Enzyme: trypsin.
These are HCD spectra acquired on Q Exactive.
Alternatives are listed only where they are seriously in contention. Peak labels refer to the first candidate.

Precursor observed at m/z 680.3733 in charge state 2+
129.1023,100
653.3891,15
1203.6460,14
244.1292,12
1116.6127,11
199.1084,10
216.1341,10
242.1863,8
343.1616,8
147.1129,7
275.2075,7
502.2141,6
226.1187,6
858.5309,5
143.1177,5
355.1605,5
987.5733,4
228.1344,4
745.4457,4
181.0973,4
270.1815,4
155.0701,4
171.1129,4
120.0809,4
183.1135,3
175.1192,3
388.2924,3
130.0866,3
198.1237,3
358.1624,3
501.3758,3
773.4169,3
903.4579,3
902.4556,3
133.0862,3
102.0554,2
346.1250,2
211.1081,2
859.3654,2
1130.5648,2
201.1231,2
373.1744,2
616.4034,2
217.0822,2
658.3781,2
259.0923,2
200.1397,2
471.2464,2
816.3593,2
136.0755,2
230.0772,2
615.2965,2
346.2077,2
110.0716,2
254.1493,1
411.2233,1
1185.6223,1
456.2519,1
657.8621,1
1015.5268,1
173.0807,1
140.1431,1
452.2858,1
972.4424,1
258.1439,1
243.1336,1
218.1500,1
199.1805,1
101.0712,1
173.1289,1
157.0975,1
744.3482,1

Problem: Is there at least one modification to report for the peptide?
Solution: Yes, carbamidomethylation on the N-terminus.

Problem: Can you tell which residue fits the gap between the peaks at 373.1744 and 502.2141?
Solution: The observed gap, 129.0397, agrees with the residue mass of glutamate (E), 129.0426.

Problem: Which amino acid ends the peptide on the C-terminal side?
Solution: Lysine, symbol K.

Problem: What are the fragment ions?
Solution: a1+ (129.1023); y10+ (1203.6460); b2+ (244.1292); y9+ (1116.6127); a2+ (216.1341); internal IK (242.1863); y1+ (147.1129); y2+ (275.2075); b4+ (502.2141); b2-H2O+ (226.1187); y7+ (858.5309); b3-H2O+ (355.1605); y8+ (987.5733); y6+ (745.4457); y3+ (388.2924); y1-NH3+ (130.0866); internal IED (358.1624); y4+ (501.3758); imm. E (102.0554); internal SEE (346.1250); b7+ (859.3654); b3+ (373.1744); y5+ (616.4034); internal SE (217.0822); internal EE (259.0923); internal IEDI (471.2464); b5+ (615.2965); internal EI (243.1336); b1+ (157.0975); b6+ (744.3482)

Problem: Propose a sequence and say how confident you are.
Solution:
* [Carbamidomethyl]-VSEEIEDIIKK, fairly confident

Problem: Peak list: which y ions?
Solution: y1, y2, y3, y4, y5, y6, y7, y8, y9 and y10.